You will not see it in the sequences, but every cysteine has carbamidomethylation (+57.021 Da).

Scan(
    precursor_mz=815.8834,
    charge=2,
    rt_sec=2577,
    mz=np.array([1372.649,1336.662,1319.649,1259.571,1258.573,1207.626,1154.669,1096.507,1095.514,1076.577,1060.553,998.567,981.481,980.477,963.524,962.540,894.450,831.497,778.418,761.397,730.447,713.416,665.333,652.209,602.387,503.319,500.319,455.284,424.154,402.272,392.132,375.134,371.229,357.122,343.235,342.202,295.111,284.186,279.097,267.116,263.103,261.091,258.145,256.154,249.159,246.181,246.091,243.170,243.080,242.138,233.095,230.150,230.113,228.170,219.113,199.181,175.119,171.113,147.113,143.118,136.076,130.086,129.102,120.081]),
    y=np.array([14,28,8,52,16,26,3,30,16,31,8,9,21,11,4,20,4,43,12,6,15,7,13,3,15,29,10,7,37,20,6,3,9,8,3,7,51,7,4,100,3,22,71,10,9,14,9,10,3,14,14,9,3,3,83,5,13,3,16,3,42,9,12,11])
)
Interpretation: YMEMNMTQVTGVVK - 99%
Chemical formula: C69H115N17O22S3 | Theoretical neutral mass: 1629.7565 Da | Mass error: -2.6 ppm | Matched intensity: 53% | Bond coverage: 11 of 13 | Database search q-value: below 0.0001 | From protein: AsmA family protein (MXAN_0182, Q1DFV8) | Residues the ladder does not order: Y1-M2, G11-V12
Peak assignments:
129.102  y1-H2O+
130.086  y1-NH3+
136.076  imm. Y
147.113  y1+
228.170  y2-H2O+
230.113  internal TQ
233.095  internal MT
243.080  internal ME-H2O
246.091  internal MN
246.181  y2+
261.091  internal ME
267.116  a2+
295.111  b2+
357.122  internal EMN-H2O
375.134  internal EMN
392.132  internal MEM
402.272  y4+
424.154  b3+
503.319  y5+
602.387  y6+
652.209  b5-NH3+
713.416  y7-NH3+
730.447  y7+
831.497  y8+
962.540  y9+
1076.577  y10+
1207.626  y11+
1336.662  y12+
Looks chimeric with: SGIIYDSDISFNAAR [z=2] - y1+ 175.119, b3+ 258.145, b4+ 371.229, y6+ 665.333, y7+ 778.418, y9+ 980.477, y10+ 1095.514, y11+ 1258.573

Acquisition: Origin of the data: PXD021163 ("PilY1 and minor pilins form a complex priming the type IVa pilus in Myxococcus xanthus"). Sample: Myxococcus xanthus DK 1622. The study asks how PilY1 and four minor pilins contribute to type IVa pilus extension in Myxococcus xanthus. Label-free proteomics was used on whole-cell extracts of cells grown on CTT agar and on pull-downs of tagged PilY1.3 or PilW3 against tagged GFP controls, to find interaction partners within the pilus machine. Conditions of this sample: strain: DK1622 derivative. The enzyme used for digestion was trypsin. Data were collected on Q Exactive.